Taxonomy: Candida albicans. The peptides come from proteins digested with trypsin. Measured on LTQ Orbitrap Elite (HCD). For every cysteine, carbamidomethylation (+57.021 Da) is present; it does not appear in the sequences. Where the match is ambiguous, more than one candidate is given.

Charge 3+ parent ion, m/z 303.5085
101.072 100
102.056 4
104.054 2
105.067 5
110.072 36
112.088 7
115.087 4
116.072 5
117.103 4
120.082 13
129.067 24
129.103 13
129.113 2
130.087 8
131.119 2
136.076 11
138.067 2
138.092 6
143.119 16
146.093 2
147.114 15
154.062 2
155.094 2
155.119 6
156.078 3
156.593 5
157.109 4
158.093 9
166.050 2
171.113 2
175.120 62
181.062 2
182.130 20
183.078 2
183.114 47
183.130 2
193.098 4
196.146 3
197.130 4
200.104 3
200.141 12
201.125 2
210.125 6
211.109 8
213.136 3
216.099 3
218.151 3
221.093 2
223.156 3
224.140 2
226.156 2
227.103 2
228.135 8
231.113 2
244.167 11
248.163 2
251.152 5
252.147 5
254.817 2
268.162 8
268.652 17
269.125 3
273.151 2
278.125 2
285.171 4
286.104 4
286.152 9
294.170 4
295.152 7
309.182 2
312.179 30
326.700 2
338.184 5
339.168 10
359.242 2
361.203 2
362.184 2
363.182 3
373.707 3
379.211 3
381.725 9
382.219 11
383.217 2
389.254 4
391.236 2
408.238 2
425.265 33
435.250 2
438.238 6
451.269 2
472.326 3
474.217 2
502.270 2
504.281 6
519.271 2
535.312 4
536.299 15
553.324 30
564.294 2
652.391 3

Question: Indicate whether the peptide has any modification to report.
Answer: Nope.

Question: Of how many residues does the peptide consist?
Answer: 8 residues long.

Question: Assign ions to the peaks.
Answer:
y1+ +R: 175.120
y2+ +H: 312.179
y2++: 156.593
y3+ +L: 425.265
y3++: 213.136
y4+ +Q: 553.324
y5+ +V: 652.391
y5++: 326.700
b2+ +GA: 129.067
y1-H2O+: 157.109
y1-NH3+: 158.093
y2-H2O+: 294.170
y2-NH3+: 295.152
y3-NH3+: 408.238
y4-H2O+: 535.312
y4-NH3+: 536.299
y4-NH3++: 268.652
y6-NH3++: 382.219
b4-H2O+: 338.184
b4-NH3+: 339.168
a2+: 101.072
AQ internal: 200.104
QV-CO internal: 200.141
LH-CO internal: 223.156
QV internal: 228.135
LH internal: 251.152
QLH internal: 379.211
imm. H: 110.072
imm. R-NH3: 112.088
imm. R: 129.113

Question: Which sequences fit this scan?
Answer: GAQVQLHR
Conf.: high

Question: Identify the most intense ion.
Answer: Ion: a2+. m/z: 101.072. Corresponds to the first 2 residues (GA), charge 1+, minus CO.

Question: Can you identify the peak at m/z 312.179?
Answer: What appears at m/z 312.179 is y2+, namely the last 2 residues (HR), charge 1+.